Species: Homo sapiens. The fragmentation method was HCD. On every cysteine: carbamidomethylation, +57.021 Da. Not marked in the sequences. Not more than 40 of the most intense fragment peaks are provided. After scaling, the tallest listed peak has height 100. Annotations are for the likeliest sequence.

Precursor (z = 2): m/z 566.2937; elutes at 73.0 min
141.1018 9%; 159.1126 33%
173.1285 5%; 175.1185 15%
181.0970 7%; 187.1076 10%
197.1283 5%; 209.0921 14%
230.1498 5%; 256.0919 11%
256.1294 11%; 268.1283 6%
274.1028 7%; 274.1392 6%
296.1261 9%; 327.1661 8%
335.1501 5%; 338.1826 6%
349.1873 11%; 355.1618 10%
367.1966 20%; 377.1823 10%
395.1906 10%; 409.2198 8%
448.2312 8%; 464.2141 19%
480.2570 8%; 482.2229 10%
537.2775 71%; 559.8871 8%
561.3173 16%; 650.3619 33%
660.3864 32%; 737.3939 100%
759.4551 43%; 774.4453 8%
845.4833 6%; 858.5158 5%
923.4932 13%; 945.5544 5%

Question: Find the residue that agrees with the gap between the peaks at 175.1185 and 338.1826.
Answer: The spacing of 163.0641 matches tyrosine (Y), whose residue mass is 163.0633.

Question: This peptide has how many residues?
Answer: 11 amino acid residues.

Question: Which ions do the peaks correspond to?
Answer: 175.12 -> y1, 338.18 -> y2, 409.22 -> y3, 480.26 -> y4, 537.28 -> y5, 650.36 -> y6, 737.39 -> y7, 923.49 -> y9, 209.09 -> b2, 296.13 -> b3, 395.19 -> b4, 482.22 -> b5, 377.18 -> b4-H2O, 464.21 -> b5-H2O, 181.10 -> a2, 268.13 -> a3, 367.20 -> a4, 159.11 -> int(SV-CO), 187.11 -> int(SV), 256.13 -> int(SVS-H2O), 274.14 -> int(SVS)

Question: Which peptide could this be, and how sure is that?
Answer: [-17.0265]-QPSVSLGAAYR
How sure: 0.99
Not ruled out: nothing close

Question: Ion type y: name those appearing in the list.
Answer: y1, y2, y3, y4, y5, y6, y7 and y9.

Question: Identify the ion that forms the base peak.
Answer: m/z 737.3939 = y7; the last 7 residues (SLGAAYR), charge 1+.

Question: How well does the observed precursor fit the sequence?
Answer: The m/z should be 566.2933 in theory, so the error is +0.7 ppm.